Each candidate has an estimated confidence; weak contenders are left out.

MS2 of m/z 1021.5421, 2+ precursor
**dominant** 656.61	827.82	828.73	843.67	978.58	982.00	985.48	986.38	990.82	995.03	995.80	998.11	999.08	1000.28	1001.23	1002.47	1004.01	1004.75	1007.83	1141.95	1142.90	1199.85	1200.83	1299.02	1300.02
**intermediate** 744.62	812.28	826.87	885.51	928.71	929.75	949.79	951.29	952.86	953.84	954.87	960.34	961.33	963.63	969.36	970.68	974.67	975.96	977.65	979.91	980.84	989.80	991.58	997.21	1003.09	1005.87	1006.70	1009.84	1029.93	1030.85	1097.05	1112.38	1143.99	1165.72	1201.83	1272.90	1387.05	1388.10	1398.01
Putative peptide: AGVAAGM[Oxidation]AVVGLTTGNPEAALR (90%)
Formula: C86H148N26O29S | Error: +3.4 ppm | Bond coverage: 8 of 21 | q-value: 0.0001 | Order not shown by the fragments: G2-A8, L12-T13, T14-G15, P17-R22
Peaks accounted for: 656.61 is y_6, 744.62 is b_9, 843.67 is b_10, 928.71 is y_9, 929.75 is y_9 13C, 986.38 is y_21²⁺, 1142.90 is y_11, 1143.99 is y_11 13C, 1199.85 is y_12, 1200.83 is y_12 13C, 1272.90 is b_15, 1299.02 is y_13, 1300.02 is y_13 13C, 1387.05 is b_16, 1388.10 is b_16 13C, 1398.01 is y_14

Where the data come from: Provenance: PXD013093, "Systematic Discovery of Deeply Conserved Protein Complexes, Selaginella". The biological material was derived from Selaginella moellendorffii. Experimental condition: run type: fraction series; material: green tissue; extract: native protein extract, size exclusion chromatography; fraction: SEC fraction 26. The digest was prepared with trypsin. The instrument used was Orbitrap Fusion Lumos. Fragment m/z values are accurate only to about 0.5.